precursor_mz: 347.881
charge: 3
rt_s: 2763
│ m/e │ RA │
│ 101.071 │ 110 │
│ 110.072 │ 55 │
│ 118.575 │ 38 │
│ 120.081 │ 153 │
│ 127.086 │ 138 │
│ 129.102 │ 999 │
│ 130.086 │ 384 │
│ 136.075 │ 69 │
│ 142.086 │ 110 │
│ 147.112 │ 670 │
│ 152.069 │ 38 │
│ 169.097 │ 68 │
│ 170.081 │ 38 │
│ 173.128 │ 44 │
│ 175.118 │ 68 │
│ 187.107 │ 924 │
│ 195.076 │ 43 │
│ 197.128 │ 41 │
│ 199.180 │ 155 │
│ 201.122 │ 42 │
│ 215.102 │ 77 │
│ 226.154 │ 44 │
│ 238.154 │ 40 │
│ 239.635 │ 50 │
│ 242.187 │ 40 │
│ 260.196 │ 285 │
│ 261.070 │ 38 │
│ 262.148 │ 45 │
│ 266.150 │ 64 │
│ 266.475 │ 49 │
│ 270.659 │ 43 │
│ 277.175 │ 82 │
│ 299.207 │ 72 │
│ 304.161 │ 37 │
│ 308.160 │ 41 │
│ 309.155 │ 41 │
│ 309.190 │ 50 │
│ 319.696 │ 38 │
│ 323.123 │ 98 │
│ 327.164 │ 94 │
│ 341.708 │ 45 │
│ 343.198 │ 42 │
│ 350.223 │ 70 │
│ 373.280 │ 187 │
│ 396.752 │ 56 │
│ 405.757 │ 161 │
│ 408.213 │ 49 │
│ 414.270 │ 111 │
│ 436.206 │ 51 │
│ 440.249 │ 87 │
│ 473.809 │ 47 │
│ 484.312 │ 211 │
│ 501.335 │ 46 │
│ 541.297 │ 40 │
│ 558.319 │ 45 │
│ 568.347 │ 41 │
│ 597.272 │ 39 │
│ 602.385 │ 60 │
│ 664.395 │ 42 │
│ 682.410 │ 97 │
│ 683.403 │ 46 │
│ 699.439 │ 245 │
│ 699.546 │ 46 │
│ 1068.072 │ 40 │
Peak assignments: 101.071 [imm(Q)]; 129.102 [y1-H2O]; 130.086 [y1-NH3]; 147.112 [y1]; 187.107 [a2]; 215.102 [b2]; 226.154 [internal KP]; 242.187 [y2-H2O]; 260.196 [y2]; 262.148 [b5-H2O 2+]; 309.155 [internal PTQ-H2O]; 327.164 [internal PTQ]; 341.708 [y6-NH3 2+]; 343.198 [b3]; 350.223 [y6 2+]; 373.280 [y3]; 405.757 [y7-NH3 2+]; 414.270 [y7 2+]; 440.249 [b4]; 484.312 [y4-NH3]; 501.335 [y4]; 541.297 [b5]; 602.385 [y5]; 682.410 [y6-NH3]; 699.439 [y6]
Call: DVKPTQLLK
Chance of being right: 99%
Other candidates: none
Elemental formula: C47H84N12O14 | Matched intensity: 69% | From protein: CCR4-NOT transcription complex subunit 1-like (AXG93_4421s1330, A0A176WFJ4) | Residues: 1239-1247 | Order taken from the database: D1-V2

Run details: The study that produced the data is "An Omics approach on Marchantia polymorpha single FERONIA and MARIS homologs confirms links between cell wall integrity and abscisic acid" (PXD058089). Sample: Marchantia polymorpha. Sample conditions: run type: fraction series; material: thallus with rhizoids; pooled conditions: Tak-1, Tak-2, Mpfer-1, Mpmri-1; extract: strong cation exchange fractionation; fraction: SCX fraction 7. Digest: trypsin. For these measurements the instrument was Q Exactive Plus and fragmentation was done by HCD.